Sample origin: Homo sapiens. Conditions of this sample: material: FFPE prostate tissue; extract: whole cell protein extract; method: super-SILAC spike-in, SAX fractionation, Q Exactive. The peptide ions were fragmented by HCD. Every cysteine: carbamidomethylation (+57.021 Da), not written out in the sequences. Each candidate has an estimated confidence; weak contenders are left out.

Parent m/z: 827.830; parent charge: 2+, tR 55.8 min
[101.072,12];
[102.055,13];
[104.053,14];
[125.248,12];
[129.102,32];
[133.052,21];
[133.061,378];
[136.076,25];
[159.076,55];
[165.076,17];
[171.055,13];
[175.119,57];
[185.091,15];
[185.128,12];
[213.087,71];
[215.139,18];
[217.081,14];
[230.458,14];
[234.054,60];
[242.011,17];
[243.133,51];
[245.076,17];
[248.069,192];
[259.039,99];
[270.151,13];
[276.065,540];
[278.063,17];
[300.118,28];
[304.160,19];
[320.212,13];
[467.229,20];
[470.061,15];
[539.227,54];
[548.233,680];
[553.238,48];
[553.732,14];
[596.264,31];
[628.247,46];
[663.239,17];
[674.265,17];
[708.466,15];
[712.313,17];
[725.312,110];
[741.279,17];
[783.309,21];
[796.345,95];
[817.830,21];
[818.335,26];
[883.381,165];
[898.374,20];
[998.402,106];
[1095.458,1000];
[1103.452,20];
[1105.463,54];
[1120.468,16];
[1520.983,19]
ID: [Acetyl]-NKDCPDSAEEYER
ID confidence: 0.90
Could also be: none
Formula: C66H99N19O29S | Monoisotopic mass: 1653.6577 Da | Source protein: Cytoplasmic FMR1-interacting protein 1 (CYFIP1, Q7L576) | Residues: 425-437
Labelled peaks:
mz,ion
175.119,y1 +R
304.160,y2 +E
467.229,y3 +Y
596.264,y4 +E
725.312,y5 +E
796.345,y6 +A
883.381,y7 +S
998.402,y8 +D
1095.458,y9 +P
548.233,y9++
628.247,y10++ +C
539.227,y9-H2O++
159.076,int(SA)
185.091,int(PD-CO)
213.087,int(PD)
248.069,int(DC-CO)
276.065,int(DC)
300.118,int(PDS)
102.055,immonium E
136.076,immonium Y